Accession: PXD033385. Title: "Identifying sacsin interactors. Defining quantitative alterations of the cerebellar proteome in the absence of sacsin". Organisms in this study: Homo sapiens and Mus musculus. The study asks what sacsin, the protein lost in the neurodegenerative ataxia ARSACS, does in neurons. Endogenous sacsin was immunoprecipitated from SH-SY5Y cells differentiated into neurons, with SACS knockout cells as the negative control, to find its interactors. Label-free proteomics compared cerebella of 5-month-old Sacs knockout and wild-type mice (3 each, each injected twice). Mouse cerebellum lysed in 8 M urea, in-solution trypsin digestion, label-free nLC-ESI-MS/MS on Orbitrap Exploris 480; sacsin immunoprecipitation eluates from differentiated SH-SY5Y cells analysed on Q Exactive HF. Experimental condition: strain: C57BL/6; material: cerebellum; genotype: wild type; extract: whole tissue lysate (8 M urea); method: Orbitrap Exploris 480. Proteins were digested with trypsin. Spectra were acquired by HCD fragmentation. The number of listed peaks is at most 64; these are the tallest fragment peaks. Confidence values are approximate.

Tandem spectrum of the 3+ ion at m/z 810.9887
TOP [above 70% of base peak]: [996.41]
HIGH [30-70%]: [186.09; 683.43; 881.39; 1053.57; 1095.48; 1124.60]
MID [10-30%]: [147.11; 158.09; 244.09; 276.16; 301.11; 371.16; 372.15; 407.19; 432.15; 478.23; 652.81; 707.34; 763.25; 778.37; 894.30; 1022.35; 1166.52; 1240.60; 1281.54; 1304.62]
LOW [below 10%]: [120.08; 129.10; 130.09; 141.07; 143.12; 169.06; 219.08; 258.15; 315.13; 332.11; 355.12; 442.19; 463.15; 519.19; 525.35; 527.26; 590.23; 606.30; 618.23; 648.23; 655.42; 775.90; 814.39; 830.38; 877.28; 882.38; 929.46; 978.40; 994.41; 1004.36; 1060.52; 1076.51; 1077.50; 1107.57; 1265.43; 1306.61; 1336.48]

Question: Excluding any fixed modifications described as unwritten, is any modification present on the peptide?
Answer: No reportable modification.

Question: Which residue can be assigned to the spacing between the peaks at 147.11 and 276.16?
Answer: The step is 129.05; glutamate (E) has residue mass 129.04 and matches it.

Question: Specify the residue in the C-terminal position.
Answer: K = lysine.

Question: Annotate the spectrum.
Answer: 129.10 y1-H2O, 130.09 y1-NH3, 147.11 y1, 158.09 a2, 169.06 b2-NH3, 186.09 b2, 219.08 internal-MS, 244.09 internal-QD, 258.15 y2-H2O, 276.16 y2, 301.11 b3, 315.13 internal-QDA, 332.11 internal-SED, 372.15 internal-QQD, 407.19 y3, 432.15 b4, 463.15 internal-DMSE, 478.23 y4, 519.19 b5, 606.30 y5, 648.23 b6, 707.34 y6, 763.25 b7, 778.37 y7, 877.28 b8-NH3, 881.39 y8, 894.30 b8, 978.40 y9-H2O, 996.41 y9, 1022.35 b9, 1095.48 y10, 1166.52 y11, 1265.43 b11, 1281.54 y12, 1336.48 b12

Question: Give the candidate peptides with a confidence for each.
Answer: NADMSEDMQQDAVDCATQAMEK
ID confidence: 0.99

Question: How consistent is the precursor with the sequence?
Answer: Calc. m/z 810.9887, error 0.0 ppm.

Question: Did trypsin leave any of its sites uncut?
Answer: No missed cleavages.

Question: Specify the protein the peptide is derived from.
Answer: Dynein light chain 2, cytoplasmic (DYNLL2, Q96FJ2, Homo sapiens), residues 10 to 31.

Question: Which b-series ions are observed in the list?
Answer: b2, b3, b4, b5, b6, b7, b8, b9, b11 and b12.